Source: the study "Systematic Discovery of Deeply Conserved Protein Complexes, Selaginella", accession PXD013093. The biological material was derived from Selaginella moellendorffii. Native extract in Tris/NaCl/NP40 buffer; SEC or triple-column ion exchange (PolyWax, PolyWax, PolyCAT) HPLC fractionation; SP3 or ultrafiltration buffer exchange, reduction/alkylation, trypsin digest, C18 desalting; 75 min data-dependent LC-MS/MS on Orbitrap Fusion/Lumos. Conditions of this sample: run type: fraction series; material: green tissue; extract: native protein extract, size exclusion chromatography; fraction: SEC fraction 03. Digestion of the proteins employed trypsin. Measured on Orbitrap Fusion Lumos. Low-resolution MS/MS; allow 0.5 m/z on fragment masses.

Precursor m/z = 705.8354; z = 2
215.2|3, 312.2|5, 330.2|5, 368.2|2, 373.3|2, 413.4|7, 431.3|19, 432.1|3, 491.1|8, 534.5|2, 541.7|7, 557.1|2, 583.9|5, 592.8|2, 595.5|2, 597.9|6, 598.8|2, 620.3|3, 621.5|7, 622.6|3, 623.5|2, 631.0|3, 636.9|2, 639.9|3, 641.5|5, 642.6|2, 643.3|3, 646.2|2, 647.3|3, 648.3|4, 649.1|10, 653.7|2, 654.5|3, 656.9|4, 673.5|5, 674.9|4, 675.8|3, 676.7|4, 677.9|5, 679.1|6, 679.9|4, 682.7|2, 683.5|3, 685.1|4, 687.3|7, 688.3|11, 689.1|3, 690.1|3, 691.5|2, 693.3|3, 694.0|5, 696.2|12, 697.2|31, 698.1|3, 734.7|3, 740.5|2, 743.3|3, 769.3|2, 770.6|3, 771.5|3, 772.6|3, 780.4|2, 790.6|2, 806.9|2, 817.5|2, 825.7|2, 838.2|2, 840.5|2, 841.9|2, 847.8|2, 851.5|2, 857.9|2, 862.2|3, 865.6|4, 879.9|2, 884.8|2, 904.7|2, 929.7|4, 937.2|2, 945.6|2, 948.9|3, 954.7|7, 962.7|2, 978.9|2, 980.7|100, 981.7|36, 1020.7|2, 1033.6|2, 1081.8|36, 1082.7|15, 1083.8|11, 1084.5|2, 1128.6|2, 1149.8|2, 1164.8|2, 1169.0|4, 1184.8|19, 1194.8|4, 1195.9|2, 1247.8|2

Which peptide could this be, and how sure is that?
DTITPLSEYEDK (confidence 99%)

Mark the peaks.
b3-H2O at 312.2, b3 at 330.2, b4-H2O at 413.4, b4 at 431.3, b4 M+1 at 432.1, b6 at 641.5, b6 M+1 at 642.6, y5 at 683.5, precursor-H2O++ at 697.2, y6 at 770.6, y7-H2O at 865.6, y8 at 980.7, y8 M+1 at 981.7, b9 at 1020.7, y9 at 1081.8, y9 M+1 at 1082.7, y10 at 1194.8, y10 M+1 at 1195.9

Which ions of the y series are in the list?
y5, y6, y8, y9 and y10.